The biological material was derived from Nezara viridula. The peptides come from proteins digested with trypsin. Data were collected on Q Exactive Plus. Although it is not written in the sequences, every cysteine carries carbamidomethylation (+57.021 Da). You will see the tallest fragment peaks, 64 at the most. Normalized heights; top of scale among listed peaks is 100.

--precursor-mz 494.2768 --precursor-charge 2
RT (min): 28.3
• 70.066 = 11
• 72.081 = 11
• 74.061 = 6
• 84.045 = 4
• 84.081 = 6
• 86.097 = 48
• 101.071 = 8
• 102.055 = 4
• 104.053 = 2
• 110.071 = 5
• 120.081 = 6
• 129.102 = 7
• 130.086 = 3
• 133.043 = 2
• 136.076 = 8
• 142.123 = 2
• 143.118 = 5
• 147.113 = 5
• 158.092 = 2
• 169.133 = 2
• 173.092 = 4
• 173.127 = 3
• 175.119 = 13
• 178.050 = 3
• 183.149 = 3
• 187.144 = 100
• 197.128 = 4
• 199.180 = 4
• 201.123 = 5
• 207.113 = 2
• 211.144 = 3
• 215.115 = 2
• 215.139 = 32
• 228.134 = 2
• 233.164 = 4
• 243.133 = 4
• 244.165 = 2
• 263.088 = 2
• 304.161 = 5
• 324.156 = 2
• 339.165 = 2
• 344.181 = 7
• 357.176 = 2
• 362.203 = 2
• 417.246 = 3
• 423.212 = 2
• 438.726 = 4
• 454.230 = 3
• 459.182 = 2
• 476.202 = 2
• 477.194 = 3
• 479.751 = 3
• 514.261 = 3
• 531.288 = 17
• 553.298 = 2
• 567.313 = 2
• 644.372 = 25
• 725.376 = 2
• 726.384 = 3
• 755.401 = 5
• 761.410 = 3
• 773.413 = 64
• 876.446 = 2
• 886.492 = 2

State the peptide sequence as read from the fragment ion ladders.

The 2+ precursor ion, m/z 494.2768, has neutral mass 986.539 Da.

y ladder as read from the C-terminus, with water plus a proton (19.018) as the base:
y1 175.119: +156.101 = R
y2 304.161: +129.042 = E
y3 417.246: +113.085 = L/I
y4 531.288: +114.042 = N
y5 644.372: +113.084 = L/I
y6 773.413: +129.041 = E
y7 886.492: +113.079 = L/I
From the last y ion up to MH+: 101.05 = T

b series, read from the N-terminus, beginning at a proton (1.007):
b2 215.139: +214.132 = maybe L/I + T; order not shown
b3 344.181: +129.042 = E

For the matched peptide, TLEINIER, the calculated mass is 986.540 Da. The ladders do not distinguish L from I.

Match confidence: 99%
Labelled peaks: 74.061 is a1; 84.045 is E-H2O immonium; 86.097 is L/I immonium; 102.055 is E immonium; 158.092 is y1-NH3; 175.119 is y1; 187.144 is a2; 197.128 is b2-H2O; 215.139 is b2; 228.134 is internal IN; 243.133 is internal LE; 304.161 is y2; 339.165 is internal EIN-H2O; 344.181 is b3; 357.176 is internal EIN; 417.246 is y3; 514.261 is y4-NH3; 531.288 is y4; 553.298 is b5-H2O; 644.372 is y5; 755.401 is y6-H2O; 773.413 is y6; 886.492 is y7